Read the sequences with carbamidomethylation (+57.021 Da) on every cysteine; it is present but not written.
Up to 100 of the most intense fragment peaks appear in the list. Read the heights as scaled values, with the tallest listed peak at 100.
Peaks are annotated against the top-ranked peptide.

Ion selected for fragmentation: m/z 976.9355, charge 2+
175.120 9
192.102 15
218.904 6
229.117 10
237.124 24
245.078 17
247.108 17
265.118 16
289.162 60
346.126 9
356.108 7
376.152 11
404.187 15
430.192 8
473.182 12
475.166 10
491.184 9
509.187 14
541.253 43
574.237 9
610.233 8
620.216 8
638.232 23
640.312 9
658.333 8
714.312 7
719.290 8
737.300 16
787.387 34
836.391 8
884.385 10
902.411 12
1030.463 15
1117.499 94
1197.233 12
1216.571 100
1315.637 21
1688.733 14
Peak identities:
y1	175.120
internal EV	229.117
a2	237.124
internal ED	245.078
b2-H2O	247.108
b2	265.118
y2	289.162
internal TED	346.126
b3-H2O	376.152
y3	404.187
internal VSQD	430.192
internal TEDE	475.166
b4-H2O	491.184
b4	509.187
y4	541.253
a5	610.233
b5-H2O	620.216
b5	638.232
y5	640.312
y11^2+	658.333
b6-H2O	719.290
b6	737.300
y6	787.387
y7-H2O	884.385
y7	902.411
y8	1030.463
y9	1117.499
y10	1216.571
y11	1315.637
y14	1688.733
Putative peptide: YTEDEVVSQDFVHDNR
P(correct): 99%
Could also be: none
Monoisotopic mass: 1951.8548 Da; Backbone bonds with an ion: 13 of 15; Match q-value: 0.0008; Specificity: one end was not made by the enzyme; Order not shown by the fragments: Y1-T2, E3-D4

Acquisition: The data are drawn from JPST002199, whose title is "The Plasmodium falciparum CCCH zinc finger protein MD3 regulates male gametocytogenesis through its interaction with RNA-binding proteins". Conditions of this sample: organism: Plasmodium falciparum. The sample was digested using trypsin. MS2 fragmentation method: HCD.